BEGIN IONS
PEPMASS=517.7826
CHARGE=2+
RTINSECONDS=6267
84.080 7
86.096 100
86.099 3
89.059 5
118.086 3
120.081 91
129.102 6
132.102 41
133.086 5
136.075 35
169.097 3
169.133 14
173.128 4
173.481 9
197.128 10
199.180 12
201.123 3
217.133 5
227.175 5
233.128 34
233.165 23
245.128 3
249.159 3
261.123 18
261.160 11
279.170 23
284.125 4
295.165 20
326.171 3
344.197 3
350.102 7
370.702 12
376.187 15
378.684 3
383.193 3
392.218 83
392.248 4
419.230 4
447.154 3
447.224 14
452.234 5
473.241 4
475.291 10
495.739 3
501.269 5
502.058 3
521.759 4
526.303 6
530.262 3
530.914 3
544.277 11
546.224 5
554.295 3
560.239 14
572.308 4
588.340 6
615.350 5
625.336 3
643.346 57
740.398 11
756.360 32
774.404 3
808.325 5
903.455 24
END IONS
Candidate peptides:
* FLDAPVPYL 0.99
Intensity explained: 73%
Cleavages seen: 7 of 8
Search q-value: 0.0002
Neutral mass: 1033.551 Da
Residues the ladder does not order: F1-L2
Assigned peaks: 132.102 = y1, 295.165 = y2, 392.218 = y3, 588.340 = y5, 774.404 = y7, 261.160 = b2, 376.187 = b3, 447.224 = b4, 544.277 = b5, 643.346 = b6, 740.398 = b7, 903.455 = b8, 625.336 = b6-H2O, 233.165 = a2, 419.230 = a4, 615.350 = a6, 169.097 = int(AP), 169.133 = int(PV-CO), 197.128 = int(PV), 233.128 = int(PY-CO), 261.123 = int(PY), 284.125 = int(DAP), 383.193 = int(DAPV), 86.096 = imm(L/I), 120.081 = imm(F), 136.075 = imm(Y)
Probable second peptide in the scan: SM(+15.99)DPLPVFL/2 at m/z 517.77, with 279.170 = y2, 350.102 = b3, 447.154 = b4, 475.291 = y4, 560.239 = b5, 756.360 = b7

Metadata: The biological source of the sample is Homo sapiens. The sample: run type: fraction series; strain: SK-N-MC expressing HLA-A*02:01; material: cells; health: Ewing sarcoma; treatment: interferon gamma; dose: 100 IU/mL; time: 24 h; extract: HLA class I peptides (bb7.2 immunoprecipitation); fraction: 3. The workflow contained no protease digestion step. MS instrument: Orbitrap Fusion | fragmentation: HCD.